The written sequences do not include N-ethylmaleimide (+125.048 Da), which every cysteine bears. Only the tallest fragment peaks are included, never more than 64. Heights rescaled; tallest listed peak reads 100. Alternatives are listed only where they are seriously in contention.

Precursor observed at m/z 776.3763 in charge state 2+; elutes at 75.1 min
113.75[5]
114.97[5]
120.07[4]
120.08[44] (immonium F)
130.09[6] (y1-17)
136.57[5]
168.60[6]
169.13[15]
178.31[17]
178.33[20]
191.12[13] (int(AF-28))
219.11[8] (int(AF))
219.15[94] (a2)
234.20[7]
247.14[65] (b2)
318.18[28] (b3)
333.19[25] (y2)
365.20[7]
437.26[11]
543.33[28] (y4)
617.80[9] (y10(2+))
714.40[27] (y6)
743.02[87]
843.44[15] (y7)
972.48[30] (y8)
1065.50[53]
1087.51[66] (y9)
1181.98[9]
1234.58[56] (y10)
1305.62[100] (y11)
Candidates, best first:
  FVAFDEEGNPLWK, confident, 99%
Chemical formula: C74H102N16O21
Calculated mass: 1550.7405 Da
Precursor mass error: -1.6 ppm
Bond coverage: 8 of 12
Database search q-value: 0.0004
Order not shown by the fragments: F1-V2, G8-N9, P10-L11, W12-K13

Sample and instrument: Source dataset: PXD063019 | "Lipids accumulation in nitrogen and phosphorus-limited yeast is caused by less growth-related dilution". Organisms in this study: Yarrowia lipolytica and Rhodotorula toruloides. The sample: strain: IFO0880; material: cells; method: label-free data-dependent acquisition, Orbitrap Fusion Lumos. Enzyme used for proteolysis: trypsin. Dissociation method: HCD.